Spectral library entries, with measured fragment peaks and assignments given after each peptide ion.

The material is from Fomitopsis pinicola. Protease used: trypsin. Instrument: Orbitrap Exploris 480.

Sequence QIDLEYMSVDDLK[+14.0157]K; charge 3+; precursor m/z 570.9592
<peaks>
120.081,0.190
129.066,0.199
129.103,0.095 = y1-H2O
130.065,0.197
130.086,0.093 = y1-NH3
136.076,0.791 = imm(Y)
143.117,0.414
147.113,0.112 = y1
159.113,0.097
175.119,0.103
187.144,0.107
196.146,0.148
197.129,0.545
201.124,0.349 = ID-CO internal
214.155,0.253 = a2
225.124,0.086 = b2-NH3
226.526,0.168
226.556,1.000
229.118,0.236 = ID internal
289.225,0.166 = y2
339.165,0.116 = b3-H2O
358.159,0.194 = DLE internal
402.309,0.227 = y3
409.733,0.090 = y7²⁺
475.254,0.126 = y8²⁺
512.228,0.090
541.238,0.096
556.792,0.101 = y9²⁺
581.292,0.430 = b5-H2O
632.363,0.431 = y5
633.357,0.101
716.352,0.087
731.431,0.205 = y6
744.364,0.226 = b6-H2O
818.461,0.763 = y7
949.507,0.337 = y8
950.492,0.134
1112.562,0.141 = y9
1113.558,0.144 = y9 iso1
1256.826,0.090
</peaks>
ID confidence: high, 90%

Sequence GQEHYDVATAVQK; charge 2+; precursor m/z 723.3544
<peaks>
129.102,0.360 = y1-H2O
130.086,0.224 = y1-NH3
147.113,0.390 = y1
186.088,0.199 = b2
204.134,0.116
226.544,1.000
226.574,0.095
239.151,0.109
240.135,0.185
257.161,0.259 = y2-H2O
258.144,0.466 = y2-NH3
267.109,0.095 = EH internal
275.172,0.234 = y2
326.059,0.061
374.238,0.114 = y3
424.195,0.160 = a4
445.281,0.077 = y4
452.191,0.160 = b4
492.720,0.087
566.292,0.108 = y10²⁺
566.801,0.196
587.255,0.115 = a5
615.253,0.151 = b5
700.797,0.153
714.341,0.092 = p-H2O²⁺
716.430,0.077 = y7
730.281,0.221 = b6
799.314,0.072
829.349,0.277 = b7
831.464,0.210 = y8
900.384,0.279 = b8
983.422,0.145 = b9-H2O
984.413,0.084 = b9-NH3
994.518,0.258 = y9
1001.432,0.136 = b9
1054.458,0.279 = b10-H2O
1072.478,0.281 = b10
1171.537,0.170 = b11
</peaks>
ID confidence: very high, 99%